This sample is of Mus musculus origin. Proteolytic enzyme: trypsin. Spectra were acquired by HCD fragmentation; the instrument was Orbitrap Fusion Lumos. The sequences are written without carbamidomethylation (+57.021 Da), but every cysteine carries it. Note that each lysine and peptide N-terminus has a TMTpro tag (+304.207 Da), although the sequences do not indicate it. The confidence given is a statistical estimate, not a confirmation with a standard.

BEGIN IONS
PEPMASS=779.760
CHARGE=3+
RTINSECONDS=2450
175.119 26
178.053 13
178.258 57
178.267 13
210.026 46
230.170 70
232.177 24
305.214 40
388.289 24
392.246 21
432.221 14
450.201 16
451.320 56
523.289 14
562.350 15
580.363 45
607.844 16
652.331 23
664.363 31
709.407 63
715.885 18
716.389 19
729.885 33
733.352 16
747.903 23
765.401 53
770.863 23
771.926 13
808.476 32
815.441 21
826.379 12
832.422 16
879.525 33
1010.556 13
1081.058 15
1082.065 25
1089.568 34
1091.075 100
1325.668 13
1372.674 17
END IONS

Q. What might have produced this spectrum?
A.
1) SMEKENMAVEEK, almost certain

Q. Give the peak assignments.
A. y1 at 451.320, y2 at 580.363, y3 at 709.407, y4 at 808.476, y5 at 879.525, y6 at 1010.556, b1 at 392.246, b2 at 523.289, b3 at 652.331, b6(2+) at 664.363, b7(2+) at 729.885, b8(2+) at 765.401, y2-H2O at 562.350, intact tag at 305.214

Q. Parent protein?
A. Coiled-coil domain-containing protein 9 (Ccdc9, Q8VC31), residues 60 to 71.

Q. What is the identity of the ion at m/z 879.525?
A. The identity of the m/z 879.525 peak is y5: the last 5 residues (AVEEK), charge 1+.